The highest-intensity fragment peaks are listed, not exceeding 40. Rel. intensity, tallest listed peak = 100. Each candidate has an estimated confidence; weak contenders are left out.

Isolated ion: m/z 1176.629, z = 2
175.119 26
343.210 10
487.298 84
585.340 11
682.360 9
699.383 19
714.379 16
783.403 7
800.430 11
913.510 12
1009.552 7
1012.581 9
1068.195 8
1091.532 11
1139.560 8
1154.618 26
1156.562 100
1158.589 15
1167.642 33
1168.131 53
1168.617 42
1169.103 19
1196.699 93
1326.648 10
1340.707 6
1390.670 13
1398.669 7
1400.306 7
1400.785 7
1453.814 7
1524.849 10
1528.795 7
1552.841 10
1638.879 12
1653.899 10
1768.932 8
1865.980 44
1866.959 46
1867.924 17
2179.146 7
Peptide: VSRLEENAAADALVLTPDQLAR (99%)
Modified residues: none
Elemental formula: C100H170N30O35
Theoretical neutral mass: 2351.2445 Da
Matched intensity: 69%
Backbone bonds with an ion: 12 of 21
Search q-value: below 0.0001
From protein: Aldo-keto reductase [NADP+] (FRAAL2956, Q0RLK4)
Location: 262-283
Observed mass: 2351.243 Da
Stretches of unproven order: V1-R3, L4-E5, A9-D11, A12-L13, P17-D18, Q19-A21
Annotation:
175.119 26 y1
343.210 10 b3
487.298 84 y4
585.340 11 b5
682.360 9 y6-NH3
699.383 19 y6
714.379 16 b6
783.403 7 y7-NH3
800.430 11 y7
913.510 12 y8
1009.552 7 unknown
1012.581 9 y9
1068.195 8 unknown
1091.532 11 unknown
1139.560 8 unknown
1154.618 26 unknown
1156.562 100 b11
1158.589 15 unknown
1167.642 33 p-H2O²⁺
1168.131 53 p-NH3²⁺
1168.617 42 unknown
1169.103 19 unknown
1196.699 93 y11
1326.648 10 unknown
1340.707 6 b13
1390.670 13 unknown
1398.669 7 unknown
1400.306 7 unknown
1400.785 7 unknown
1453.814 7 y14
1524.849 10 y15
1528.795 7 unknown
1552.841 10 b15
1638.879 12 y16
1653.899 10 b16
1768.932 8 unknown
1865.980 44 b18
1866.959 46 unknown
1867.924 17 unknown
2179.146 7 unknown

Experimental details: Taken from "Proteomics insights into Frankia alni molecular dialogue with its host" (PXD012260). Organism(s): Frankia alni ACN14a. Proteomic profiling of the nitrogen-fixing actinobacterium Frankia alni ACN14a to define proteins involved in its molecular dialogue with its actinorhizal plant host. Conditions of this sample: strain: ACN14a. The protease used was trypsin. Mass spectrometer: Q Exactive.